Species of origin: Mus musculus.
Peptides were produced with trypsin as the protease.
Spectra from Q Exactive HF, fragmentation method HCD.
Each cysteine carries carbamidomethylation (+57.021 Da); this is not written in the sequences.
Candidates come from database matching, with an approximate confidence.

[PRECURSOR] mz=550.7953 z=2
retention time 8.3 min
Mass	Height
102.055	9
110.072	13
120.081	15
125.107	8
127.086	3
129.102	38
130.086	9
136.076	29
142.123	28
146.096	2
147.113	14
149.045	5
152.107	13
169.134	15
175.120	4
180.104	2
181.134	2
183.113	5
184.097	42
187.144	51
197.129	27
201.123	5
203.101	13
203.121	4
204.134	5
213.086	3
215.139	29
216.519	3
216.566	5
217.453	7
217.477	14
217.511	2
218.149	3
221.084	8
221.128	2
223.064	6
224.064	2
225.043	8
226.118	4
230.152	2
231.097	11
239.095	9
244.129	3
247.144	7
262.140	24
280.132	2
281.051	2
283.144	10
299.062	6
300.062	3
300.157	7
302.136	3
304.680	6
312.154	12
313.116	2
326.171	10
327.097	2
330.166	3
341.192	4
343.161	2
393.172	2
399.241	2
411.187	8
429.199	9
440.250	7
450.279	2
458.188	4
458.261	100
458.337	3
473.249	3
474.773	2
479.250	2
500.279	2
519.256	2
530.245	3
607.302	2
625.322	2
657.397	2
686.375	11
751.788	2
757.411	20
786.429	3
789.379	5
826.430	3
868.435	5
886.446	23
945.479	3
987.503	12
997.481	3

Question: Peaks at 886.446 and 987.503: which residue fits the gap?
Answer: Measured gap 101.057 versus residue mass 101.048: a match to threonine (T).

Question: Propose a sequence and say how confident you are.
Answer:
  LTEAK(+100.02)PVDK - near certain, 99%

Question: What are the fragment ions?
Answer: 147.113 is y1+, 262.140 is y2+, 458.261 is y4+, 686.375 is y5+, 757.411 is y6+, 886.446 is y7+, 987.503 is y8+, 215.139 is b2+, 129.102 is y1-H2O+, 130.086 is y1-NH3+, 244.129 is y2-H2O+, 440.250 is y4-H2O+, 868.435 is y7-H2O+, 197.129 is b2-H2O+, 326.171 is b3-H2O+, 625.322 is b5-H2O+, 187.144 is a2+, 203.101 is internal TE-CO, 213.086 is internal TE-H2O, 231.097 is internal TE, 300.157 is internal AK(+100.02), 302.136 is internal TEA, 312.154 is internal PVD, 411.187 is internal EAK(+100.02)-H2O, 429.199 is internal EAK(+100.02), 530.245 is internal TEAK(+100.02), 102.055 is imm. E

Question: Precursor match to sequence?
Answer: Expected m/z 550.7953; deviation -0.1 ppm.

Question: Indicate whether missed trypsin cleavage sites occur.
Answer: Missed sites: 0.

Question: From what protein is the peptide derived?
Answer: Large ribosomal subunit protein bL12m (Mrpl12, Q9DB15), residues 137 to 145.

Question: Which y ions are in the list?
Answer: y1, y2, y4, y5, y6, y7 and y8.